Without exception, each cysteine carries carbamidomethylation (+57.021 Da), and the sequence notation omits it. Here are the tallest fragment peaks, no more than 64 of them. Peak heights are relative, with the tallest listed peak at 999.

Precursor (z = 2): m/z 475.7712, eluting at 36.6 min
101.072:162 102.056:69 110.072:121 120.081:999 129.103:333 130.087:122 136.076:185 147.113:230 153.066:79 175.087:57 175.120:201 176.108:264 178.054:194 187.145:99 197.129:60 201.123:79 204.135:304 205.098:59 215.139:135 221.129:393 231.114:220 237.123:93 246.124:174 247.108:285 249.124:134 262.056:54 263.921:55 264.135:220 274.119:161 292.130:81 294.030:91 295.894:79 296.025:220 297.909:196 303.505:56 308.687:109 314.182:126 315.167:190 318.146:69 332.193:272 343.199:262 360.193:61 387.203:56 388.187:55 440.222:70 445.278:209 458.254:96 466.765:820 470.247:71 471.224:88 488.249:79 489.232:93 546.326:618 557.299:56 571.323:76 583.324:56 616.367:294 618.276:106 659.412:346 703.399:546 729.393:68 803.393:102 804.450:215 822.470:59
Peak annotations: {"a1": 101.072, "y1-18": 129.103, "y1-17": 130.087, "Imm-Y": 136.076, "y1": 147.113, "y2": 204.135, "a2": 264.135, "b2-18": 274.119, "b2": 292.130, "y3-18": 314.182, "y3-17": 315.167, "y3": 332.193, "int TIQ": 343.199, "b3-18": 387.203, "b3-17": 388.187, "y4": 445.278, "precursor-18^2": 466.765, "b4-18": 488.249, "b4-17": 489.232, "y5": 546.326, "y6": 659.412, "b6-18": 729.393, "y7": 822.470}
What it could be:
#1 QYITIQGK (near certain)
Modifications: none
Theoretical neutral mass: 949.5233 Da
Mass error: +4.8 ppm
Intensity explained: 44%
Bonds covered: 7 of 7
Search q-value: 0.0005
Residues whose order the peaks leave open: none

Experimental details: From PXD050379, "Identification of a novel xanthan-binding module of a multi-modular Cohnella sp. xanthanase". The sample was sourced from Cohnella sp. Recorded for this sample: strain: 56 VKM B-36720; genome: JAZDQE000000000; material: culture supernatant (secretome); extract: in-gel tryptic digest. Enzymatic digestion was performed using trypsin. Mass spectrometer: Q Exactive HF. Fragmentation method: HCD.